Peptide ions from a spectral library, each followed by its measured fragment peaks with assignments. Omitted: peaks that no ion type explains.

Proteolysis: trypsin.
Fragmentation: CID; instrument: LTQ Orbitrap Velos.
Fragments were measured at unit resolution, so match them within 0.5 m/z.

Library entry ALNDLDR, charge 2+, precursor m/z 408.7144
157.09 17 a2 or y1-H2O
175.10 5 y1
185.07 16 b2
290.12 5 y2
299.21 5 b3
396.27 11 b4-H2O
399.46 57 precursor-H2O++
518.29 13 y4
632.35 100 y5
633.41 3 y5 iso1
Conf.: almost certain

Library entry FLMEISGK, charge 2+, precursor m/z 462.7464
233.09 26 a2
261.08 25 b2
291.10 3 y3
392.16 4 b3
404.25 4 y4
405.32 1 y4 iso1
453.88 5 precursor-H2O++
521.36 2 b4
533.31 11 y5
664.32 100 y6
665.33 10 y6 iso1
777.45 4 y7
Conf.: almost certain